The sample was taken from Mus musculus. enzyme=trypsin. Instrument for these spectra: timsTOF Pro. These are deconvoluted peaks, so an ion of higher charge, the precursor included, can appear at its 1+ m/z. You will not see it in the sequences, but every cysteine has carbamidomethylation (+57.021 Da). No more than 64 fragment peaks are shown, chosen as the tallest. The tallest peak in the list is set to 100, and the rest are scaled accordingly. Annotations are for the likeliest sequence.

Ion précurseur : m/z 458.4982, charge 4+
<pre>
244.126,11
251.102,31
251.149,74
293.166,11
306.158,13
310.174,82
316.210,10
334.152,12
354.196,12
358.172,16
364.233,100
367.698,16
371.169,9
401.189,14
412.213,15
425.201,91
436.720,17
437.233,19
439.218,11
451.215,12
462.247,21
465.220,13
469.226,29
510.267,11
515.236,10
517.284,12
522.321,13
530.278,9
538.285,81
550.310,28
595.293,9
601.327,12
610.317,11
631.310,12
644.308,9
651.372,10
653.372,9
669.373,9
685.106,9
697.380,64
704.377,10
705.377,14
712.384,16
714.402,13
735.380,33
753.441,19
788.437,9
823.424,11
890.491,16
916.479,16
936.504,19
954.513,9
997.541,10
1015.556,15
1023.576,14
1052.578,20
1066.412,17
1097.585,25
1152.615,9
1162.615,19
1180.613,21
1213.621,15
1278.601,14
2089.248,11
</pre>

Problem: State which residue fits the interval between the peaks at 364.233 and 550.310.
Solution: The gap is 186.077, which matches tryptophan (W), residue mass 186.079.

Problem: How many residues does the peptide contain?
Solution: The peptide is 14 residues long.

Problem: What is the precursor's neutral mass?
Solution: The expression (m/z − 1.00728) × 4 evaluates to 1829.964 Da.

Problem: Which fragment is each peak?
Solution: 310.17 is y2, 425.20 is y3, 538.29 is y4, 651.37 is y5, 251.15 is b2, 364.23 is b3, 550.31 is b4, 697.38 is b5, 1180.61 is b9, 517.28 is b8-H2O++, 1152.62 is a9, 306.16 is internal-WF-CO, 334.15 is internal-WF, 462.25 is internal-WFK, 469.23 is internal-PEEL

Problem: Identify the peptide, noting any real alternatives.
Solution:
1. IHLWFKPEELIDYK (near certain)

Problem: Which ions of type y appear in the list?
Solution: y2, y3, y4 and y5.

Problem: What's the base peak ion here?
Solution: m/z 364.233 is identified as b3, representing the first 3 residues (IHL), charge 1+.

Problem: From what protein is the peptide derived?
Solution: Nucleoside diphosphate kinase B (Nme2, Q01768), residues 130 to 143 (other genes whose proteins hold it: 1).